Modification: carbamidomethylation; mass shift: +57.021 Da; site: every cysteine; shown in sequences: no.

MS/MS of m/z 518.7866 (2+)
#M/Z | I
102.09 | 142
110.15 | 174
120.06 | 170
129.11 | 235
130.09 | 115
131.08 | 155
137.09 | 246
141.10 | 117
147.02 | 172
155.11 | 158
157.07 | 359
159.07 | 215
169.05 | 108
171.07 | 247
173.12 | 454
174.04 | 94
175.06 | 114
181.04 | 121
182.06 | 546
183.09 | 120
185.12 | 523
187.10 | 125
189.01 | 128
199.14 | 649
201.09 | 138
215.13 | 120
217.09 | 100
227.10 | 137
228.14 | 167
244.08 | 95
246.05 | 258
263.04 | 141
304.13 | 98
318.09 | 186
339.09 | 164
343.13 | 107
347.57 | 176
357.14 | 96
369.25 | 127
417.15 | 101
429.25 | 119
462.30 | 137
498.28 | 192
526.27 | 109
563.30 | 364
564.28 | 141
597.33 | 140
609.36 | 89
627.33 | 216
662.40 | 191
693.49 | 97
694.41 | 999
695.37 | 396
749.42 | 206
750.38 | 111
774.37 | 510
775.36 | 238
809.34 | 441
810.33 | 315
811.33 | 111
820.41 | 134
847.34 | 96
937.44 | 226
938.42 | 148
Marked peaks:
mz,ion
185.12,y1
526.27,y4
597.33,y5
694.41,y6
809.34,y7
937.44,y9
157.07,b2
228.14,b3
343.13,b4
129.11,a2
695.37,y6 iso1
938.42,y9 iso1
Possible identities:
1. VGADPALLDR(+10) (almost certain, 99%)
Modified residues: a heavy SILAC label on R10
Formula: C38[13C]6H75N9[15N]4O15
Calculated mass: 1035.5588 Da
Precursor error: -0.2 ppm
Explained intensity: 29%
Backbone bonds with an ion: 7 of 9
Neutral mass: 1035.559 Da
Order taken from the database: L7-D9

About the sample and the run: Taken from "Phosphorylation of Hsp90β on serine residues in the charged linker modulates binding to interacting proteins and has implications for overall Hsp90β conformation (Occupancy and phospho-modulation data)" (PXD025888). The sample material stems from Homo sapiens. Note that the instrument was Orbitrap Fusion. Fragment masses are of low resolution, good to about 0.5 m/z.